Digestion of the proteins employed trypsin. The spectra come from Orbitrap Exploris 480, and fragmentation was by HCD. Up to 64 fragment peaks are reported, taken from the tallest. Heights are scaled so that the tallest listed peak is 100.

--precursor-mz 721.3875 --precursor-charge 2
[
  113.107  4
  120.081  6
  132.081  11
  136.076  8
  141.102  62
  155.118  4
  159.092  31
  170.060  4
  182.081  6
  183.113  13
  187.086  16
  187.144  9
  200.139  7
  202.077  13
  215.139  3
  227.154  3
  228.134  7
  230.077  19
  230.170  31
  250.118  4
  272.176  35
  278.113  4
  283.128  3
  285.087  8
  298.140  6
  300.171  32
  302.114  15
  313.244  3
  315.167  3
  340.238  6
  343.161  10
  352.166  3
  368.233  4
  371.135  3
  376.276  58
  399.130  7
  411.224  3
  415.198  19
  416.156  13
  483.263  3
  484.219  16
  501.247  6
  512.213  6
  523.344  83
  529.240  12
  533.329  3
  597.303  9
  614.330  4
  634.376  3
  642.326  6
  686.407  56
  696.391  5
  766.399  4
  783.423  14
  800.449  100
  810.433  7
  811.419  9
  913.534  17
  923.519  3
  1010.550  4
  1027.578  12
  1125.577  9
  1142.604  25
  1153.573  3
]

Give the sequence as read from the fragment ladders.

Precursor m/z 721.3875 at 2+ works out to 1440.760 Da neutral mass.

y series, C-terminal end first, starting from the mass of water plus a proton (19.018):
y1 376.276: +357.258 = K(+229.16)
y2 523.344: +147.068 = F
y3 686.407: +163.063 = Y
y4 800.449: +114.042 = N
y5 913.534: +113.085 = L/I
y6 1027.578: +114.044 = N
y7 1142.604: +115.026 = D
Spacing between the final y ion and MH+: 299.16 = a gap (could be L/I + W, in either order)

The b ions, taken from the N-terminus, build up from a proton (1.007):
b2 300.171: +299.164 = a gap (could be L/I + W, in either order)
b3 415.198: +115.027 = D
b4 529.240: +114.042 = N
b5 642.326: +113.086 = L/I

Sequence with mass gaps: [gap 299.164]DNLNYFK(+229.16). Leu and Ile weigh the same, so both are written L.

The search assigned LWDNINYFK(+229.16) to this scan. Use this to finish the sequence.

299.164: LW, 299.163 by calculation
Calculated mass 1440.760 Da; observed 1440.760 Da.

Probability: 99%
Fragment annotation:
* 376.276 = y1
* 523.344 = y2
* 686.407 = y3
* 800.449 = y4
* 913.534 = y5
* 1027.578 = y6
* 1142.604 = y7
* 300.171 = b2
* 415.198 = b3
* 529.240 = b4
* 642.326 = b5
* 783.423 = y4-NH3
* 1010.550 = y6-NH3
* 1125.577 = y7-NH3
* 512.213 = b4-NH3
* 272.176 = a2
* 501.247 = a4
* 614.330 = a5
* 200.139 = NI-CO internal
* 228.134 = NI internal
* 230.077 = DN internal
* 250.118 = NY-CO internal
* 278.113 = NY internal
* 302.114 = WD internal
* 343.161 = DNI internal
* 416.156 = WDN internal
* 120.081 = imm(F)
* 136.076 = imm(Y)
* 159.092 = imm(W)
* 230.170 = whole tag